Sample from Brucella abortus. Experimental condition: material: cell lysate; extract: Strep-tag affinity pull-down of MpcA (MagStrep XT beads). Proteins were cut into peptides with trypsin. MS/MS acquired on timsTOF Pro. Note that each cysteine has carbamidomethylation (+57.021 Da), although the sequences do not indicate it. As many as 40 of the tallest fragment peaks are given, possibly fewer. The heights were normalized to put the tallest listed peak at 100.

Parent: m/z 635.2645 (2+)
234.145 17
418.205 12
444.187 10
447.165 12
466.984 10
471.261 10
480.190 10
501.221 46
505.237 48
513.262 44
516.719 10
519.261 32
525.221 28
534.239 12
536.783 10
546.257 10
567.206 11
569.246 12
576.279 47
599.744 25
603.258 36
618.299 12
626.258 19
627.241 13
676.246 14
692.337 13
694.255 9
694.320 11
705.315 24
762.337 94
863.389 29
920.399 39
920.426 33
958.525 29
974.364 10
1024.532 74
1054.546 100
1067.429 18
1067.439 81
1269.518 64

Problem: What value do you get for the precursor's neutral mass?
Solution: Take the m/z, subtract 1.00728, multiply what remains by 2, and you get 1268.514 Da.

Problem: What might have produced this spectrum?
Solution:
1. AMM(ox)GTGEASGEGR (confidence 95%)

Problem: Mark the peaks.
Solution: [(418.21, "y4"), (444.19, "b5-CH4SO"), (505.24, "y5"), (525.22, "y11-H2O²⁺"), (576.28, "y6"), (599.74, "y12²⁺"), (626.26, "p-H2O²⁺"), (676.25, "b7-H2O"), (694.26, "b7"), (705.32, "y7"), (762.34, "y8"), (863.39, "y9"), (920.40, "y10"), (1067.44, "y11"), (1269.52, "p")]

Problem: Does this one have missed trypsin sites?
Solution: No missed sites.